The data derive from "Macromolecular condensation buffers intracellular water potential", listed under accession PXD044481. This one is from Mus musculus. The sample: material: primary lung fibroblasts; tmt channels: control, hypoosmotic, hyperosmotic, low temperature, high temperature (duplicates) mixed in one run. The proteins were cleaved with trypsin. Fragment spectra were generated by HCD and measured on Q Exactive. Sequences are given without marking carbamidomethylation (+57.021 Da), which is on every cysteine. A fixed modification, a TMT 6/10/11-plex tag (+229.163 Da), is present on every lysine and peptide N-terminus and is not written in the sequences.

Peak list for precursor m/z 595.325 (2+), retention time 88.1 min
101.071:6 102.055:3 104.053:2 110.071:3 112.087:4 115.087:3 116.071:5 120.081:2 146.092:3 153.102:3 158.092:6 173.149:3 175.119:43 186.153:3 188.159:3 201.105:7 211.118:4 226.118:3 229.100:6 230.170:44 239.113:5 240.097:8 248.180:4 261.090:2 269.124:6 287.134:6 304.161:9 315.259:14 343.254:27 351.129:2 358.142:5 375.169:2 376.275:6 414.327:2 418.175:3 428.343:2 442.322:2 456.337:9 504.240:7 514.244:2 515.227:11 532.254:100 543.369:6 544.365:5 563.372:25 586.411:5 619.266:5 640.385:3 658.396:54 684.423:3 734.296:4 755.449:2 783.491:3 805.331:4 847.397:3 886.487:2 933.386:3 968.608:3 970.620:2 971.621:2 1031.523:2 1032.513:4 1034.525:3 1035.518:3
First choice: LISDPMER
Match confidence: 99%
Explained intensity: 70%
Stretches of unproven order: none
Marked peaks:
| m/z | ion |
|---|---|
| 102.055 | Imm-E |
| 104.053 | Imm-M |
| 112.087 | Imm-R-NH3 |
| 158.092 | y1-NH3 |
| 175.119 | y1 |
| 201.105 | internal-PM-CO |
| 229.100 | internal-PM |
| 230.170 | whole tag |
| 261.090 | internal-ME |
| 287.134 | y2-NH3 |
| 304.161 | y2 |
| 315.259 | a1 |
| 343.254 | b1 |
| 358.142 | internal-PME |
| 418.175 | y3-NH3 |
| 428.343 | a2 |
| 456.337 | b2 |
| 514.244 | y4-H2O |
| 515.227 | y4-NH3 |
| 532.254 | y4 |
| 543.369 | b3 |
| 640.385 | b4-H2O |
| 658.396 | b4 |
| 755.449 | b5 |
| 847.397 | y7 |
| 886.487 | b6 |